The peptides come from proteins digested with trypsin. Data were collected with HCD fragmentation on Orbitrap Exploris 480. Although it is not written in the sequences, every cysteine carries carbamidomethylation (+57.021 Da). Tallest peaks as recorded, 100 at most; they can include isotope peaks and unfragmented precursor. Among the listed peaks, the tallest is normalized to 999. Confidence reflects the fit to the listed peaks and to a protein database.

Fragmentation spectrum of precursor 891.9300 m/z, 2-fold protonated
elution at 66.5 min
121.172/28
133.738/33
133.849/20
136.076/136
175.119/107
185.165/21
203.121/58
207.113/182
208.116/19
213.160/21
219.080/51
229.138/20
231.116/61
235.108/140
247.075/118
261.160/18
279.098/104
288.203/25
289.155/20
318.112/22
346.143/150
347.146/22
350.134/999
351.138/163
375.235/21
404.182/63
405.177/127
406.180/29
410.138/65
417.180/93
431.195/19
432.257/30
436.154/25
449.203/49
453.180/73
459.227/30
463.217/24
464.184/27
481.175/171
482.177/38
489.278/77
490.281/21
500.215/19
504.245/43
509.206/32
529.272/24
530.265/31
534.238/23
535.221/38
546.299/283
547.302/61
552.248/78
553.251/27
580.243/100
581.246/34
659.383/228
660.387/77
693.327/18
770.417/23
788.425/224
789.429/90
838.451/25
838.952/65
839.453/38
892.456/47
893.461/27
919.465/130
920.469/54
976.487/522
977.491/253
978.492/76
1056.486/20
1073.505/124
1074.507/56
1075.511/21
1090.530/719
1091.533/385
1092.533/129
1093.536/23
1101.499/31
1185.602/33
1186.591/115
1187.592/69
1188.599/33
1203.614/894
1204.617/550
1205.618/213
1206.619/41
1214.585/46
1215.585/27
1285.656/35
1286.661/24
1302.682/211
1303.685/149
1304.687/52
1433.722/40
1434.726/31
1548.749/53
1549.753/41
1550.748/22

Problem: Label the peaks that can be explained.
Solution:
175.12: y1 +R
288.20: y2 +I
375.24: y3 +S
432.26: y4 +G
489.28: y5 +G
546.30: y6 +G
659.38: y7 +L
788.43: y8 +E
919.47: y9 +M
976.49: y10 +G
1090.53: y11 +N
1203.61: y12 +L
1302.68: y13 +V
1433.72: y14 +M
1548.75: y15 +D
235.11: b2 +AY
350.13: b3 +D
481.18: b4 +M
580.24: b5 +V
693.33: b6 +L
529.27: y6-NH3
770.42: y8-H2O
1073.51: y11-NH3
1185.60: y12-H2O
1186.59: y12-NH3
1285.66: y13-NH3
207.11: a2
453.18: a4
552.25: a5
185.17: internal VL-CO
203.12: internal MV-CO
213.16: internal VL
219.08: internal DM-CO
231.12: internal MV
247.08: internal DM
279.10: internal YD
318.11: internal GME
346.14: internal DMV
410.14: internal YDM
431.20: internal GMEL
459.23: internal DMVL
509.21: internal YDMV
136.08: Imm-Y
208.12: a2 isotope
347.15: internal DMV isotope
351.14: b3 isotope
482.18: b4 isotope
490.28: y5 isotope
547.30: y6 isotope
553.25: a5 isotope
581.25: b5 isotope
660.39: y7 isotope
789.43: y8 isotope
920.47: y9 isotope
977.49: y10 isotope
978.49: y10 2nd isotope
1074.51: y11-NH3 isotope
1075.51: y11-NH3 2nd isotope
1091.53: y11 isotope
1092.53: y11 2nd isotope
1093.54: y11 3rd isotope
1187.59: y12-NH3 isotope
1188.60: y12-NH3 2nd isotope
1204.62: y12 isotope
1205.62: y12 2nd isotope
1206.62: y12 3rd isotope
1286.66: y13-NH3 isotope
1303.69: y13 isotope
1304.69: y13 2nd isotope
1434.73: y14 isotope
1549.75: y15 isotope
1550.75: y15 2nd isotope

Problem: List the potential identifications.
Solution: AYDMVLNGMELGGGSIR (0.99)

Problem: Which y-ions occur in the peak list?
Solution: y1, y2, y3, y4, y5, y6, y7, y8, y9, y10, y11, y12, y13, y14 and y15.

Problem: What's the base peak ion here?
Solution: Ion: b3. m/z: 350.134. Corresponds to the first 3 residues (AYD), charge 1+.

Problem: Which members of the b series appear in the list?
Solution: b2, b3, b4, b5 and b6.

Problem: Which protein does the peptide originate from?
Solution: Aspartate--tRNA(Asp/Asn) ligase (aspS, A0A857DHC8), residues 474 to 490.